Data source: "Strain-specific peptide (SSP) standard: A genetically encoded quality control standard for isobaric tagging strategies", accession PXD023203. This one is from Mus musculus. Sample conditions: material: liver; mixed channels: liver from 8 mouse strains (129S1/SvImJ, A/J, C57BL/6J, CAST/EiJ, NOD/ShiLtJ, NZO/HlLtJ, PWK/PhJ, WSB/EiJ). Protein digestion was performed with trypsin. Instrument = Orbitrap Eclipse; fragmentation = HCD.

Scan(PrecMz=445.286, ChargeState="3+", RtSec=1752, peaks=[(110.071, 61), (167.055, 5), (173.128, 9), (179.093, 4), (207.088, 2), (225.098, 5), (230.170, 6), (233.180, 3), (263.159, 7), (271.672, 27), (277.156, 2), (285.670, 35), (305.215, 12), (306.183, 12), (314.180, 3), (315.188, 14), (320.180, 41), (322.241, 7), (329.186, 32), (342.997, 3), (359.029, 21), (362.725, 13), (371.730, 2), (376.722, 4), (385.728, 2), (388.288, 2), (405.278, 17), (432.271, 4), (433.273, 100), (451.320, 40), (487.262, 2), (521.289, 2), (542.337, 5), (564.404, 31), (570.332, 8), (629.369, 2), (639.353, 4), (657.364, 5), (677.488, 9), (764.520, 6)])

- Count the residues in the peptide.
  Peptide length = 7 residues.

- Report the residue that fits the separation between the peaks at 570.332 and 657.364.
  They sit 87.032 apart, and that matches serine (S) (residue mass 87.032).

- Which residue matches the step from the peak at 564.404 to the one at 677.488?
  A residue mass of 113.084, that of leucine or isoleucine (L/I), matches the observed gap of 113.084.

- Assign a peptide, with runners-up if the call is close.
  (tmtpro)-AGHSLIK(tmtpro)
Match confidence: 98%
Could also be: none

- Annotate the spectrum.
  110.071 [imm(H)] | 207.088 [HS-H2O internal] | 225.098 [HS internal] | 285.670 [b3++] | 305.215 [tag ion] | 320.180 [b4-H2O++] | 329.186 [b4++] | 376.722 [b5-H2O++] | 385.728 [b5++] | 405.278 [a2] | 433.273 [b2] | 451.320 [y1] | 542.337 [a3] | 564.404 [y2] | 570.332 [b3] | 629.369 [a4] | 639.353 [b4-H2O] | 657.364 [b4] | 677.488 [y3] | 764.520 [y4]